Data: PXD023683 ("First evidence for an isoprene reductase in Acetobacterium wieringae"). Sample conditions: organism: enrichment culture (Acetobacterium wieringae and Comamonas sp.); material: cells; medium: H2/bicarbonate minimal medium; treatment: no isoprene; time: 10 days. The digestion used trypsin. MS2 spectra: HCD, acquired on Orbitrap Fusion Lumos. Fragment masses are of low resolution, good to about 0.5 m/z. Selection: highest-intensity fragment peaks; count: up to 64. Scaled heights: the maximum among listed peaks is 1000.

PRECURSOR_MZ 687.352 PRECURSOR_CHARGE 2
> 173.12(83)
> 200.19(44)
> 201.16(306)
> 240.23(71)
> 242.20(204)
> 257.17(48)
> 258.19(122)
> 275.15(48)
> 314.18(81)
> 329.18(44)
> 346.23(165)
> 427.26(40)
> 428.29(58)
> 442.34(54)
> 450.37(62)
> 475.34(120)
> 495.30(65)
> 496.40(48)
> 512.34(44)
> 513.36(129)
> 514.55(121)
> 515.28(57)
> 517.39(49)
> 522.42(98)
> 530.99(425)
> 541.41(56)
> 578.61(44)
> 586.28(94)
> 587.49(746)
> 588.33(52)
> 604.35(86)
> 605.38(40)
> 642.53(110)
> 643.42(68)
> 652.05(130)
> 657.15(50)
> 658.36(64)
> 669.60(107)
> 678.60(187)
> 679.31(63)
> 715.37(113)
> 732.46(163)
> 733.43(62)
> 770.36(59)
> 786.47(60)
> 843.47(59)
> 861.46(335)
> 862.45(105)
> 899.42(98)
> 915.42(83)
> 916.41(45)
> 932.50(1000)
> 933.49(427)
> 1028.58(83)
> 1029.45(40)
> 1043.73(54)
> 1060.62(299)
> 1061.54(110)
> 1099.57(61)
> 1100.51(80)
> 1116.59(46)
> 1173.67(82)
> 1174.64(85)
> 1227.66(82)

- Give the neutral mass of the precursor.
  1372.689 Da, obtained as 2 × (m/z − 1.00728).

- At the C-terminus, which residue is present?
  That is lysine (K).

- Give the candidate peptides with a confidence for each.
  AELKAEQEEAQK (prob. 99%)

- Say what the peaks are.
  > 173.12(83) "a2"
> 200.19(44) "?"
> 201.16(306) "b2"
> 240.23(71) "?"
> 242.20(204) "?"
> 257.17(48) "y2-H2O"
> 258.19(122) "y2-NH3"
> 275.15(48) "y2"
> 314.18(81) "b3"
> 329.18(44) "y3-NH3"
> 346.23(165) "y3"
> 427.26(40) "?"
> 428.29(58) "?"
> 442.34(54) "b4"
> 450.37(62) "?"
> 475.34(120) "y4"
> 495.30(65) "b5-H2O"
> 496.40(48) "?"
> 512.34(44) "?"
> 513.36(129) "b5"
> 514.55(121) "?"
> 515.28(57) "?"
> 517.39(49) "?"
> 522.42(98) "?"
> 530.99(425) "y9++"
> 541.41(56) "?"
> 578.61(44) "?"
> 586.28(94) "y5-H2O"
> 587.49(746) "y10++"
> 588.33(52) "?"
> 604.35(86) "y5"
> 605.38(40) "y5 iso1"
> 642.53(110) "b6"
> 643.42(68) "?"
> 652.05(130) "y11++"
> 657.15(50) "?"
> 658.36(64) "?"
> 669.60(107) "?"
> 678.60(187) "precursor-H2O++"
> 679.31(63) "?"
> 715.37(113) "y6-NH3"
> 732.46(163) "y6"
> 733.43(62) "y6 iso1"
> 770.36(59) "b7"
> 786.47(60) "?"
> 843.47(59) "y7-H2O"
> 861.46(335) "y7"
> 862.45(105) "y7 iso1"
> 899.42(98) "b8"
> 915.42(83) "y8-NH3"
> 916.41(45) "y8-NH3 iso1"
> 932.50(1000) "y8"
> 933.49(427) "y8 iso1"
> 1028.58(83) "b9"
> 1029.45(40) "b9 iso1"
> 1043.73(54) "?"
> 1060.62(299) "y9"
> 1061.54(110) "y9 iso1"
> 1099.57(61) "b10"
> 1100.51(80) "?"
> 1116.59(46) "?"
> 1173.67(82) "y10"
> 1174.64(85) "?"
> 1227.66(82) "b11"

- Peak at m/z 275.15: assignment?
  The annotation at m/z 275.15 is y2, which stands for the last 2 residues (QK), charge 1+.

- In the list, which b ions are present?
  b2, b3, b4, b5, b6, b7, b8, b9, b10 and b11.

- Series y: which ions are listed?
  y2, y3, y4, y5, y6, y7, y8, y9, y10 and y11.